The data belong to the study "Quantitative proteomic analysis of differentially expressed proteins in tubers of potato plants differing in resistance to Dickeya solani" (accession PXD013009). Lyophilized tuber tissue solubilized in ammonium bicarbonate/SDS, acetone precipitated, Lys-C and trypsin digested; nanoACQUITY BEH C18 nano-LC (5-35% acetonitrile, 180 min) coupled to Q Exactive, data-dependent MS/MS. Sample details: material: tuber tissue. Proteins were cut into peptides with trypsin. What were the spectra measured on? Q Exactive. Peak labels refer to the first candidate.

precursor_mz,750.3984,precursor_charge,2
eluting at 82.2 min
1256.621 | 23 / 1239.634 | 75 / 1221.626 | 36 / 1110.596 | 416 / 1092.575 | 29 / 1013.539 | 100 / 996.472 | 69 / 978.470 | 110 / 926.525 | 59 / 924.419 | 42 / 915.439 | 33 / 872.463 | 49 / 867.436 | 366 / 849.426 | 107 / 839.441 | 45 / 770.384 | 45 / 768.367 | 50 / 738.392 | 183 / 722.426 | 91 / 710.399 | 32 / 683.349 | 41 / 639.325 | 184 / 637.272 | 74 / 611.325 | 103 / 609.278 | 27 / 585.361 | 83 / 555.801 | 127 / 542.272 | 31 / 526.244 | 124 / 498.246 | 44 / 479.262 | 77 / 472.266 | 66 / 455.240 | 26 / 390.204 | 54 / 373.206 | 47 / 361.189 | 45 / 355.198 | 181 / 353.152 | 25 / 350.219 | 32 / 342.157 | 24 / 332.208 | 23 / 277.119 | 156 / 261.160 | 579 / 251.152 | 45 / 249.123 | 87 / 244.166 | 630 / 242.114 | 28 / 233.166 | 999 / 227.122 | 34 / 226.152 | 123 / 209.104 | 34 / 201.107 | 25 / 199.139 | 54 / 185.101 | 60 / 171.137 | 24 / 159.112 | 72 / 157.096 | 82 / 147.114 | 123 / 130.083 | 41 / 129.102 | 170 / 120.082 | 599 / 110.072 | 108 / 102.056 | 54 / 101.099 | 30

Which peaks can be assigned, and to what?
[(147.114, "y1"), (244.166, "y2"), (373.206, "y3"), (585.361, "y5"), (722.426, "y6"), (926.525, "y8"), (1013.539, "y9"), (1110.596, "y10"), (555.801, "y10^2"), (1239.634, "y11"), (261.160, "b2"), (390.204, "b3"), (915.439, "b8"), (1256.621, "b11"), (129.102, "y1-H2O"), (355.198, "y3-H2O"), (455.240, "y8-NH3^2"), (1092.575, "y10-H2O"), (1221.626, "y11-H2O"), (611.325, "y11-H2O^2"), (233.166, "a2"), (242.114, "int. PSG"), (249.123, "int. FE-CO"), (251.152, "int. HL"), (277.119, "int. FE"), (342.157, "int. GFH"), (350.219, "int. HLV"), (479.262, "int. HLVE"), (526.244, "int. PSGFH"), (639.325, "int. PSGFHL"), (102.056, "imm(E)"), (110.072, "imm(H)"), (120.082, "imm(F)")]

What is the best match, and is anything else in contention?
IFEPSGFHLVEPK
Probability correct: 99%

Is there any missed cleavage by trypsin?
None were missed.